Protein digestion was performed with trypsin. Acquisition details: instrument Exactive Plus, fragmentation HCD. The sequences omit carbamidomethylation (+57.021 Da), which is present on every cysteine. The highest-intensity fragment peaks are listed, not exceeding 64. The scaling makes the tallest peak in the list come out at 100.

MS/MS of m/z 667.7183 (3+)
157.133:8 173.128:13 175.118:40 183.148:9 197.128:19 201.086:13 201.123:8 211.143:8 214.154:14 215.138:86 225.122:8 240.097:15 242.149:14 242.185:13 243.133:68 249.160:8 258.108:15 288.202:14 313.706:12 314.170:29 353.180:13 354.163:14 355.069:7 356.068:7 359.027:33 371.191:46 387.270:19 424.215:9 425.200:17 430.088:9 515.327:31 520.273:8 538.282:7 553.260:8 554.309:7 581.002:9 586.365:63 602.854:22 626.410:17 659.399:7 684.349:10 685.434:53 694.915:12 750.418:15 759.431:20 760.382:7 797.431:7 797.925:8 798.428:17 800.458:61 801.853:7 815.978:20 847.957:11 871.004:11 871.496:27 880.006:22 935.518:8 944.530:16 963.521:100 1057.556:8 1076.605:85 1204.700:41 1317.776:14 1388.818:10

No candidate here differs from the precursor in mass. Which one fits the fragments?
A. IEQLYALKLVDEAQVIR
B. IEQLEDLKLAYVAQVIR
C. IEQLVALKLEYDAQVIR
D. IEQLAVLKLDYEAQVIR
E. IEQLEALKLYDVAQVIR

Option E.

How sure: 0.99
Ion assignments: 175.12 = y_1+, 201.09 = internal EA, 214.15 = internal QL-CO, 215.14 = a_2+, 225.12 = b_2-H2O+, 240.10 = internal EQ-H2O, 242.15 = internal QL, 242.19 = internal LK, 243.13 = b_2+, 258.11 = internal EQ, 288.20 = y_2+, 314.17 = internal LEA, 353.18 = b_3-H2O+, 354.16 = b_3-NH3+, 371.19 = b_3+, 387.27 = y_3+, 515.33 = y_4+, 520.27 = internal KLYD, 586.37 = y_5+, 602.85 = y_10++, 659.40 = y_11++, 684.35 = b_6+, 685.43 = y_6+, 694.92 = y_12++, 759.43 = y_13++, 797.43 = b_7+, 800.46 = y_7+, 815.98 = y_14++, 871.00 = y_15-H2O++, 871.50 = y_15-NH3++, 880.01 = y_15++, 935.52 = y_16-H2O++, 944.53 = y_16++, 963.52 = y_8+, 1076.61 = y_9+, 1204.70 = y_10+, 1317.78 = y_11+, 1388.82 = y_12+